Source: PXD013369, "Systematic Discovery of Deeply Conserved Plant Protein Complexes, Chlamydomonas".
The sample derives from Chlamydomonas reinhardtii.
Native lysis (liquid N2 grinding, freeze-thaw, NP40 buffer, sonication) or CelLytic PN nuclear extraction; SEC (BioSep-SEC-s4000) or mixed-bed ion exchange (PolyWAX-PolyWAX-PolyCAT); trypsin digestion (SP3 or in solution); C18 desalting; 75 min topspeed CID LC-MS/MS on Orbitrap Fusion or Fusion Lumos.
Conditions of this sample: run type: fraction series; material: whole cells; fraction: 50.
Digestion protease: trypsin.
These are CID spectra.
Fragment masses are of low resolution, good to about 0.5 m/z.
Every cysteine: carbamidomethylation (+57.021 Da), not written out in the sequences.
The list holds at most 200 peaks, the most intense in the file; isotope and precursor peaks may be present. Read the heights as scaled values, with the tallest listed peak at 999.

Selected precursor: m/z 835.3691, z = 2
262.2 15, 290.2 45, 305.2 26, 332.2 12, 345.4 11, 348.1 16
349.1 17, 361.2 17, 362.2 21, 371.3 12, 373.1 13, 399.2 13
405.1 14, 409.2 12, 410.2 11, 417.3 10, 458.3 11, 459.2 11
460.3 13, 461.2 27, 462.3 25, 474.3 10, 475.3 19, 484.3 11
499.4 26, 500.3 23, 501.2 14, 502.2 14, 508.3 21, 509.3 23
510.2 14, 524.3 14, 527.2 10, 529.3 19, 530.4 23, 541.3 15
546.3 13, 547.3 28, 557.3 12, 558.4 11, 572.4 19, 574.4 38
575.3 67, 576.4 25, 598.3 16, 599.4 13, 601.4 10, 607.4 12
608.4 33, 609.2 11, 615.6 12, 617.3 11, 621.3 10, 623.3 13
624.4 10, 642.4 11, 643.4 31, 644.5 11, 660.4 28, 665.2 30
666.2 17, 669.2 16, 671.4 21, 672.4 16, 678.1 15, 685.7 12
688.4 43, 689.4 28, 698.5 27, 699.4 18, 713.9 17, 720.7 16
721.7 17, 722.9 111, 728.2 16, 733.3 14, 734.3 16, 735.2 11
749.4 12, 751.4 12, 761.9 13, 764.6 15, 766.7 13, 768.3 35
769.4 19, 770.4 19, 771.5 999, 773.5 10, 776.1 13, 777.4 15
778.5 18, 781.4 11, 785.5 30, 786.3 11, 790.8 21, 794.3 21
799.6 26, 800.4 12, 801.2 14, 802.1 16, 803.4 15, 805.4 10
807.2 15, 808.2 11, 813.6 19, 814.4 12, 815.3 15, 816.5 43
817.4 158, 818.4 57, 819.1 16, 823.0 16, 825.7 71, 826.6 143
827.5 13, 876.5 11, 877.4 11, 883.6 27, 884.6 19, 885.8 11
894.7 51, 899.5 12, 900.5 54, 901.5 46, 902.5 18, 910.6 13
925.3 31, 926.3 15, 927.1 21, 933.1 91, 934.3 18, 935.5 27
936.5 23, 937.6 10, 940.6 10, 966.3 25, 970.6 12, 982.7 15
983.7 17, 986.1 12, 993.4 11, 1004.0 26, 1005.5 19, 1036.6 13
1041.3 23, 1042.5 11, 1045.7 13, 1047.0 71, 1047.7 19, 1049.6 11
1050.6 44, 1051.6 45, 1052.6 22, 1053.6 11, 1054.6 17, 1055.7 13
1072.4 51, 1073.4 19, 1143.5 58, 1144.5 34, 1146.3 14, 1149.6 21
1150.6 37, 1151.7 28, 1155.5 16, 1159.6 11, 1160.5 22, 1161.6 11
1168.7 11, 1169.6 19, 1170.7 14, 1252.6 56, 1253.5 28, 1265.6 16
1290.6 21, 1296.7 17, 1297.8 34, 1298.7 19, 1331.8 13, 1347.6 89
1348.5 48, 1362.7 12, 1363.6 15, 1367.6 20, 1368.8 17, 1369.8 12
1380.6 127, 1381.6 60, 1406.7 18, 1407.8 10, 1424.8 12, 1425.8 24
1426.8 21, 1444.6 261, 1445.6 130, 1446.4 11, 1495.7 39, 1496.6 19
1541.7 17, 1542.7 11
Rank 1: KPPGFAFMEMEDDR
Confidence in the match: very strong, 99%
PTMs: none; Elemental formula: C73H108N18O23S2; Theoretical neutral mass: 1668.7276 Da; Error: -2.4 ppm; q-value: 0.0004; Taxon: Chlamydomonas reinhardtii; Precursor neutral mass: 1668.724 Da; Order not shown by the fragments: M10-D12
Ion assignments: {"290.2": "y2", "665.2": "y5", "794.3": "y6", "925.3": "y7", "1072.4": "y8", "1143.5": "y9", "1290.6": "y10", "1347.6": "y11", "1444.6": "y12", "722.9": "y12²⁺", "771.5": "y13²⁺", "1380.6": "b12", "1495.7": "b13", "305.2": "b3-H2O", "362.2": "b4-H2O", "509.3": "b5-H2O", "499.4": "a5", "826.6": "parent-H2O²⁺", "666.2": "y5 13C", "926.3": "y7 13C", "1073.4": "y8 13C", "1144.5": "y9 13C", "1348.5": "y11 13C", "1381.6": "b12 13C", "1445.6": "y12 13C", "1496.6": "b13 13C"}